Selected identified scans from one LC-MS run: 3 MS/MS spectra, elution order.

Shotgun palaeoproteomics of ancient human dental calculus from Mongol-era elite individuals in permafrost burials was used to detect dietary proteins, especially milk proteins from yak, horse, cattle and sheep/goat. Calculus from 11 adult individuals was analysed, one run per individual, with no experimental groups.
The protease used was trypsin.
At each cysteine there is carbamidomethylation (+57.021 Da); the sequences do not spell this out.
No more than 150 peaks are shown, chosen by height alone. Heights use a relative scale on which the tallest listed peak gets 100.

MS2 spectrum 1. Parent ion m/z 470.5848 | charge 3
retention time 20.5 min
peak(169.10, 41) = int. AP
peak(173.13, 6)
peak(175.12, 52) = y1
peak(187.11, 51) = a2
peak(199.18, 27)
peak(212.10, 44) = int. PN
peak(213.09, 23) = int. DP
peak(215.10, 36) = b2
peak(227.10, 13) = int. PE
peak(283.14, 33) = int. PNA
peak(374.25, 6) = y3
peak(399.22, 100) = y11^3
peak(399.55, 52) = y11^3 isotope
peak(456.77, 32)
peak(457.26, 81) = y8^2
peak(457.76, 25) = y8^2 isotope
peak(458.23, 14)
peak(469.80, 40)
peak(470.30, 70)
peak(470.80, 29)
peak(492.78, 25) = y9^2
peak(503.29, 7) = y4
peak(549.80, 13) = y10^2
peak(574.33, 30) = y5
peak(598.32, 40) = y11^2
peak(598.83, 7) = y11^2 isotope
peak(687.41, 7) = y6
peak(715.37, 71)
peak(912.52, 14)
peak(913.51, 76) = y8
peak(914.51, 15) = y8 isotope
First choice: VDPNAPEIAEAKR (0.99)
Chemical formula: C60H100N18O21
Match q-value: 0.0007

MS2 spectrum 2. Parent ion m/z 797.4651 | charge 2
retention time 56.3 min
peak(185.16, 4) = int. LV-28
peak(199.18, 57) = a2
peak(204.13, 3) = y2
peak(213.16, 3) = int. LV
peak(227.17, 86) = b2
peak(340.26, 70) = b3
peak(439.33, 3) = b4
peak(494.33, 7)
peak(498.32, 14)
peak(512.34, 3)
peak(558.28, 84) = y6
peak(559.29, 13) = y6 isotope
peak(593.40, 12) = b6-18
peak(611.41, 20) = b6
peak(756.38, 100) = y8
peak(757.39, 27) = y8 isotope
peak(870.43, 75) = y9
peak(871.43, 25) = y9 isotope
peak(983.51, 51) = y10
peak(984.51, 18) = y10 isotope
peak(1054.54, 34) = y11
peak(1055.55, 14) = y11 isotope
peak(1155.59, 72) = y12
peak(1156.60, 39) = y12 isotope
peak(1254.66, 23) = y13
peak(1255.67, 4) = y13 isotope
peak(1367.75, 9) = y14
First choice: LILVTAINPTPAGEGK (0.99)
Chemical formula: C72H124N18O22
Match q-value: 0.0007

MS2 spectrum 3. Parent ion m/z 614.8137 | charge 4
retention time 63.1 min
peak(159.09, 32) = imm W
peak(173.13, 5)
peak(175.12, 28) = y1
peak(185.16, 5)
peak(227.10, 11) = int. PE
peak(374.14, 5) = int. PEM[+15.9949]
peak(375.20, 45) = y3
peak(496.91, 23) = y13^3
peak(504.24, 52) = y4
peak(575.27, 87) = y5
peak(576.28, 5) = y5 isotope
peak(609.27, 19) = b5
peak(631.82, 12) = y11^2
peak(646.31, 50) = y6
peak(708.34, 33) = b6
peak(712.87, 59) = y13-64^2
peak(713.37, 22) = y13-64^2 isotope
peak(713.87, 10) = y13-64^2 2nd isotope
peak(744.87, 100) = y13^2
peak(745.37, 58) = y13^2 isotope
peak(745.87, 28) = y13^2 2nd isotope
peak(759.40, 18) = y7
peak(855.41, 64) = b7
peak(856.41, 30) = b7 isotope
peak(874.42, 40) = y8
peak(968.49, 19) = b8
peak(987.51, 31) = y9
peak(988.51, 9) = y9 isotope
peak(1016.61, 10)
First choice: WDVHAVFLPEM[+15.9949]KLDLAAEAER (0.99)
Chemical formula: C111H170N28O33S
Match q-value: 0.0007